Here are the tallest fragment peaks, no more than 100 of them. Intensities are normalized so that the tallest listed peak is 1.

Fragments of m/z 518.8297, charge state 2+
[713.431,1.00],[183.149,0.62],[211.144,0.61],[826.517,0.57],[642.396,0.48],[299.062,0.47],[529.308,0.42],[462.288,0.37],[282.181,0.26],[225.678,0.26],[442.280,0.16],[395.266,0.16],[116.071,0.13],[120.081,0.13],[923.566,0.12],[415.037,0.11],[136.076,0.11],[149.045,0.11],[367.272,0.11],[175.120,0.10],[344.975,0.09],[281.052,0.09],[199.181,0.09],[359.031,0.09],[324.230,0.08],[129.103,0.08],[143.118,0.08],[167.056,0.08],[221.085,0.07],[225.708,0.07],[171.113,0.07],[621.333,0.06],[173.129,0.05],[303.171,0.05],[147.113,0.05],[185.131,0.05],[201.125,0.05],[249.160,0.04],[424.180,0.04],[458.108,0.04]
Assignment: LPLAISPVAR
Match confidence: 99%
Lower-ranked matches: none
Elemental formula: C48H85N13O12; Monoisotopic mass: 1035.6441 Da; Precursor mass error: +0.8 ppm; Intensity explained: 70%; Backbone bonds with an ion: 7 of 9; Measured neutral mass: 1035.645 Da; Residues whose order the peaks leave open: P7-A9
Peak labels: y1 = 175.120, y4 = 442.280, y5 = 529.308, y6 = 642.396, y7 = 713.431, y8 = 826.517, y9 = 923.566, y9 2+ = 462.288, b2 = 211.144, b3 = 324.230, b4 = 395.266, a2 = 183.149, a4 = 367.272, int VA-CO = 143.118, int VA = 171.113, int IS-CO = 173.129, int IS = 201.125, int PLA = 282.181

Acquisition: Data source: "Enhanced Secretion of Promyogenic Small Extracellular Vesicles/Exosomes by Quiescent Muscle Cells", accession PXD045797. Origin (species): Mus musculus. Conditions of this sample: strain: C2C12A2 myoblast subclone; material: small extracellular vesicles (exosomes) from culture supernatant; extract: ultracentrifugation exosome pellet, SDS-PAGE in-gel trypsin digest. Proteolytic enzyme: trypsin. The instrument in this experiment was Orbitrap Exploris 240; ions were fragmented by HCD.